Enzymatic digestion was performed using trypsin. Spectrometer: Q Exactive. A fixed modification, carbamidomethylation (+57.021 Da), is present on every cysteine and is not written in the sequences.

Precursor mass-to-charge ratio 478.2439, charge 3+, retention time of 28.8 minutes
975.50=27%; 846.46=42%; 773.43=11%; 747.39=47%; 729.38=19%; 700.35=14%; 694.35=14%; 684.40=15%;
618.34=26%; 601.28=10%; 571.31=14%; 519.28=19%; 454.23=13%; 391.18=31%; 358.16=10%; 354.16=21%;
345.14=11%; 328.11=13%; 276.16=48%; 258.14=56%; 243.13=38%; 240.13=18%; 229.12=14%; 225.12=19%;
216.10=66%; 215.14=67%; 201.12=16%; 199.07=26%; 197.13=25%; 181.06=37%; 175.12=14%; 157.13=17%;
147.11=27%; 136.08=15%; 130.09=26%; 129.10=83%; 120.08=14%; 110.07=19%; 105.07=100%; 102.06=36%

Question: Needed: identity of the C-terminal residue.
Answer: That is lysine (K).

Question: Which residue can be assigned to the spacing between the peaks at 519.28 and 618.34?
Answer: The match is valine (V): gap 99.06, residue mass 99.07.

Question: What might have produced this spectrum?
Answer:
1) SQELEVEVKDEK - secure, 99%

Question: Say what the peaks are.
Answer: 102.06 -> immonium E, 129.10 -> y1-H2O, 130.09 -> y1-NH3, 147.11 -> y1, 199.07 -> b2-NH3, 201.12 -> internal EV-CO, 215.14 -> internal EL-CO, 216.10 -> b2, 225.12 -> internal EL-H2O, 229.12 -> internal EV, 243.13 -> internal EL, 258.14 -> y2-H2O, 276.16 -> y2, 328.11 -> b3-NH3, 345.14 -> b3, 358.16 -> internal EVE, 391.18 -> y3, 519.28 -> y4, 618.34 -> y5, 729.38 -> y6-H2O, 747.39 -> y6, 846.46 -> y7, 975.50 -> y8

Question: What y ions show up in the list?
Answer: y1, y2, y3, y4, y5, y6, y7 and y8.